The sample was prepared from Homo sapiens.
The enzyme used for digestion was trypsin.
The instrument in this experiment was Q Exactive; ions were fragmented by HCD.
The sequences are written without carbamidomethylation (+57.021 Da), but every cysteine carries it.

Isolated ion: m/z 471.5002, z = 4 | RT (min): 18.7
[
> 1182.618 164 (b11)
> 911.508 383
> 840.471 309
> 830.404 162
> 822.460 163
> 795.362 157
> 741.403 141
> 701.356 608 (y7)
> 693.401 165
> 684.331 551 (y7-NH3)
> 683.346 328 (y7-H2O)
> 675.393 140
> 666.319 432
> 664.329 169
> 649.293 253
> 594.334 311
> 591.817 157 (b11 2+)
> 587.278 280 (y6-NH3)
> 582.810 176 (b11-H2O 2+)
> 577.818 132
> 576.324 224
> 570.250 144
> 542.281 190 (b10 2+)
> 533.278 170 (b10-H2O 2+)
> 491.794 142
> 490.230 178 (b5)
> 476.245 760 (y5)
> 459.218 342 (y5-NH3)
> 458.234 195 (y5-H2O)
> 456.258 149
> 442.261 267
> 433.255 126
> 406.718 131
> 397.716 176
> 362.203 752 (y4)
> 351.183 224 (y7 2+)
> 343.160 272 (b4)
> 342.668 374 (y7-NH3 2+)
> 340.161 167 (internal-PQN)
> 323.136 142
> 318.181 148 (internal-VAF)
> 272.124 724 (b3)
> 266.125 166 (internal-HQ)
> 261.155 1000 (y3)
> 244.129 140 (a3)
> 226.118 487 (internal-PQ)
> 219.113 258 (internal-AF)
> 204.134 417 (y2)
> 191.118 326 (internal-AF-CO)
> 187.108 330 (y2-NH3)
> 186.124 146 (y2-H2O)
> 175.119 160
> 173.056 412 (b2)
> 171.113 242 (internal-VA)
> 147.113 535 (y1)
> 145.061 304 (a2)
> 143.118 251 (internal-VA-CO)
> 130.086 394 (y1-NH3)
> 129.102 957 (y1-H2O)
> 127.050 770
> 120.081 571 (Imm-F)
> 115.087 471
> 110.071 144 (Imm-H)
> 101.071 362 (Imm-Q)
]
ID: GDVAFVKHQTVPQNTGGK (prob. 0.99)
Formula: C82H131N25O26
Precursor mass error: +1.1 ppm
Matched intensity: 71%
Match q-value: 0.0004
Protein match: Serotransferrin (TF, P02787)
Position in protein: 547-564
Species: Homo sapiens
Stretches of unproven order: G1-D2, V6-T10, P12-Q13